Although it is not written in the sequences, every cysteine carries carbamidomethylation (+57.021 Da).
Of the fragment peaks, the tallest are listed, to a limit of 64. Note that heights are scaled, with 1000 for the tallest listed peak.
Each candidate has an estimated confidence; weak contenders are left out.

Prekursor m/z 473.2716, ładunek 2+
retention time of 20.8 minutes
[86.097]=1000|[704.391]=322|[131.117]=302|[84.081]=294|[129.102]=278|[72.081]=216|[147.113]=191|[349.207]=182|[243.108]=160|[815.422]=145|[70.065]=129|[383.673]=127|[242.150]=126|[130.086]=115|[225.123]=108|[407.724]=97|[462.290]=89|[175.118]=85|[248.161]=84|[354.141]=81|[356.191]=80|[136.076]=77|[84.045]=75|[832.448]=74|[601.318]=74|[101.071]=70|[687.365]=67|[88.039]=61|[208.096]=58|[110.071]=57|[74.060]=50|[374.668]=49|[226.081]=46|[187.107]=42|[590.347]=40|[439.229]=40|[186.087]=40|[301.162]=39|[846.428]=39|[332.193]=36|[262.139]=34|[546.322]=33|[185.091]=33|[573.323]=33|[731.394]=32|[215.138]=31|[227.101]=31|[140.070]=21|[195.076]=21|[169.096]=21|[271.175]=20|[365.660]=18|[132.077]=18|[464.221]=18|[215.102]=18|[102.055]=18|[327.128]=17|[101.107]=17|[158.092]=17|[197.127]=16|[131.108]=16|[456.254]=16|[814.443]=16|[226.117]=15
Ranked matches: {"LQNQLTTK": "very strong, 99%"}
PTMs: none; Precursor error: -0.5 ppm; Matched intensity: 65%; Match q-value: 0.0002; Protein: Golgin subfamily A member 5 (MEDL_7159, A0A8S3Q686); Position in protein: 569-576; Taxon: Mytilus edulis; Residues whose order the peaks leave open: none
Explained peaks: 74.060 (immonium T) | 84.045 (immonium Q-NH3) | 84.081 (immonium K-NH3) | 86.097 (immonium L/I) | 101.071 (immonium Q) | 101.107 (immonium K) | 129.102 (y1-H2O) | 130.086 (y1-NH3) | 147.113 (y1) | 197.127 (int. LT-H2O) | 215.138 (int. LT) | 225.123 (b2-NH3) | 242.150 (b2) | 243.108 (int. QN) | 248.161 (y2) | 349.207 (y3) | 356.191 (b3) | 407.724 (y7-H2O^2+) | 462.290 (y4) | 573.323 (y5-NH3) | 590.347 (y5) | 687.365 (y6-NH3) | 704.391 (y6) | 814.443 (y7-H2O) | 815.422 (y7-NH3) | 832.448 (y7)

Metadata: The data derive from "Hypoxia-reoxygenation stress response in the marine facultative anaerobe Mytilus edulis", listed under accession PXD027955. This sample is of Mytilus edulis origin. Experimental condition: material: digestive gland mitochondria; extract: phosphoprotein enrichment; treatment: hypoxia-reoxygenation (10 min anoxia, 15 min reoxygenation). The peptides result from digestion with trypsin. Data were collected on Q Exactive.